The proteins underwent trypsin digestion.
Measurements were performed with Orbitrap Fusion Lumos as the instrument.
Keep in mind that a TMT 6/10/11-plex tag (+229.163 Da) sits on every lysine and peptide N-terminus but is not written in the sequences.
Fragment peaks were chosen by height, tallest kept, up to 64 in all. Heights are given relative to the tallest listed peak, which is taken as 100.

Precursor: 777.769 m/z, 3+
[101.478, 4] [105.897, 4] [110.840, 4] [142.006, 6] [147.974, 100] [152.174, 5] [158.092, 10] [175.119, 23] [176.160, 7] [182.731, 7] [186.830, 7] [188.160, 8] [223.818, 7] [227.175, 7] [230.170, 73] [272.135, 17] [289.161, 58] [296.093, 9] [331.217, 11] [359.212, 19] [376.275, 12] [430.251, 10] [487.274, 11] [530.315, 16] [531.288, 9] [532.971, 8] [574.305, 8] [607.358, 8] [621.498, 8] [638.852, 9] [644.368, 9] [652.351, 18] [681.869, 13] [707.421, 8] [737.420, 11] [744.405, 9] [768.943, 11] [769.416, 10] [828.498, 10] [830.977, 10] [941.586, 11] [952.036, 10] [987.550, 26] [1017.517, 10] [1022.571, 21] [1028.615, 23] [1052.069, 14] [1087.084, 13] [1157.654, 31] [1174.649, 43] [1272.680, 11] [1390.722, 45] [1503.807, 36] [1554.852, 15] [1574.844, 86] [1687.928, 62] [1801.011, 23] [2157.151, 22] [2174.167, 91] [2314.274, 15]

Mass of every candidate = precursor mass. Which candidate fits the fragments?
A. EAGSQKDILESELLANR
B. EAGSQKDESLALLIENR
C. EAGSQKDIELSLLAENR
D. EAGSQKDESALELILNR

B. b and y ions matched: 12 for A, 21 for B, 12 for C and 16 for D.

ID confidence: confident
Peak labels:
- y_1-17, 158.092
- y_1, 175.119
- int. LL, 227.175
- tag ion, 230.170
- y_2-17, 272.135
- y_2, 289.161
- a_1, 331.217
- b_1, 359.212
- b_2, 430.251
- b_3, 487.274
- b_6^2, 530.315
- y_4, 531.288
- b_4, 574.305
- y_5, 644.368
- b_8^2, 652.351
- y_7, 828.498
- y_8, 941.586
- y_9, 1028.615
- y_10, 1157.654
- b_7, 1174.649
- y_11, 1272.680
- b_9, 1390.722
- b_10, 1503.807
- b_11, 1574.844
- b_12, 1687.928
- b_13, 1801.011